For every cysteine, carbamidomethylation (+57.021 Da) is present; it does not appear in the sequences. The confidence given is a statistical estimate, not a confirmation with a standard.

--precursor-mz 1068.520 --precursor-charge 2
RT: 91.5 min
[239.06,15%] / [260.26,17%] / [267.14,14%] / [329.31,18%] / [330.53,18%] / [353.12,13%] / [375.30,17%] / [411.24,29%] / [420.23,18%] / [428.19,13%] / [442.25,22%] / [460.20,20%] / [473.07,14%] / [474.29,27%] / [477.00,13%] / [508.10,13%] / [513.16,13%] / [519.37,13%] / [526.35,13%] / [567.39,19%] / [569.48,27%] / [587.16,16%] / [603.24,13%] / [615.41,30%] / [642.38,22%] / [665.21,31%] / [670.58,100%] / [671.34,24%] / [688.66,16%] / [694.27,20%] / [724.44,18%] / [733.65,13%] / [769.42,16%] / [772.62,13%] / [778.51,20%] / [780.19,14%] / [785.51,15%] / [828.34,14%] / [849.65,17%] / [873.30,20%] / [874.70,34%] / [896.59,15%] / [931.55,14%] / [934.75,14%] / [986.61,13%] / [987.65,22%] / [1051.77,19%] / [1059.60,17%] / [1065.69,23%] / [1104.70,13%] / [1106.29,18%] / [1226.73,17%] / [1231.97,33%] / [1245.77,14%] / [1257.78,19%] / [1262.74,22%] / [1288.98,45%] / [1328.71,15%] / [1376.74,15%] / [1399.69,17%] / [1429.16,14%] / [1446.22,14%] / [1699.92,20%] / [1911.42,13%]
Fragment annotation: 260.26 y2 +IK; 375.30 y3 +D; 474.29 y4 +V; 670.58 y6 +PV; 874.70 y8 +GF; 987.65 y9 +L; 1231.97 y11 +PM(+15.99); 1288.98 y12 +G; 688.66 y13++ +S; 1262.74 b12; 615.41 b6-H2O; 1245.77 b12-NH3; 1059.60 prec-H2O++
Proposed peptide: GVEEAM(+15.99)QSGPM(+15.99)LGFPVVDIK, probability 99%
PTMs: oxidation on M6 and oxidation on M11 | Calculated monoisotopic mass: 2135.0279 Da | Matched intensity: 31% | Protein match: Elongation factor G (fusA, Q9RXK5) | Position in protein: 553-572 | Observed mass: 2135.025 Da | Order not shown by the fragments: G1-Q7, P10-M11, G13-F14, P15-V16, I19-K20

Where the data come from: The protease here was trypsin. The experiment used HCD for fragmentation. Fragment tolerance: 0.5 m/z.